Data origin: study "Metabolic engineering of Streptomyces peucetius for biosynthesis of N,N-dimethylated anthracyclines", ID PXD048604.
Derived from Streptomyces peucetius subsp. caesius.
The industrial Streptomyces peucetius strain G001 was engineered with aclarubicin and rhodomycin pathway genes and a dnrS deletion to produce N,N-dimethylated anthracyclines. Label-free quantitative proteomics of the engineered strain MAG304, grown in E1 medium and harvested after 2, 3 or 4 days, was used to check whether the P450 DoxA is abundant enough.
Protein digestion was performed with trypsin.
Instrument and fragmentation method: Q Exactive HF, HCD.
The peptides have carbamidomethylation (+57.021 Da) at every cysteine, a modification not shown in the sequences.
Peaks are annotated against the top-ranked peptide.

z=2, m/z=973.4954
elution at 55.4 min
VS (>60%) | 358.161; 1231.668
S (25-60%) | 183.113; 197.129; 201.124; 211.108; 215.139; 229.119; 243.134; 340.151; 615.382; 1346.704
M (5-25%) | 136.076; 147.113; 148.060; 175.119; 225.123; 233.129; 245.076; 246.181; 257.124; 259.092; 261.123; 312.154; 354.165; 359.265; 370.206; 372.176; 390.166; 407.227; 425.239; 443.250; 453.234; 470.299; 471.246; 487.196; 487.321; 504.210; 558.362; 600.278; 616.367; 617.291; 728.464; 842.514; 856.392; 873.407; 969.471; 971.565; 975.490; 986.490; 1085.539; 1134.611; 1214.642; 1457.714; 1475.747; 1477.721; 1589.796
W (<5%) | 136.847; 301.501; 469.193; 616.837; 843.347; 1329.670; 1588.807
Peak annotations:
y1 +K 147.113
y2 +V 246.181
y3 +L 359.265
y4 +Q 487.321
y5 +A 558.362
y6 +G 615.382
y7 +L 728.464
y8 +N 842.514
y9 +E 971.565
y10 +Y 1134.611
y11 +P 1231.668
y12 +D 1346.704
y13 +E 1475.747
y14 +I 1588.807
b2 +EV 229.119
b3 +E 358.161
b4 +I 471.246
b5 +E 600.278
y4-NH3 470.299
y11-NH3 1214.642
y12-NH3 1329.670
y13-H2O 1457.714
b2-H2O 211.108
b3-H2O 340.151
b4-H2O 453.234
a2 201.124
a4 443.250
EI-CO internal 215.139
EI-H2O internal 225.123
PY-CO internal 233.129
EI internal 243.134
ED internal 245.076
GAQ internal 257.124
PY internal 261.123
EIE-H2O internal 354.165
LGAQ internal 370.206
EIE internal 372.176
PYE internal 390.166
PYEN internal 504.210
PYENL internal 617.291
imm Y 136.076
Sequence: EVEIEDPYENLGAQLVK (confidence 99%)
Chemical formula: C86H136N20O31; Theoretical neutral mass: 1944.9680 Da; Precursor error: +4.2 ppm; Matched intensity: 79%; Bond coverage: 15 of 16; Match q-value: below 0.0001; Residues whose order the peaks leave open: E1-V2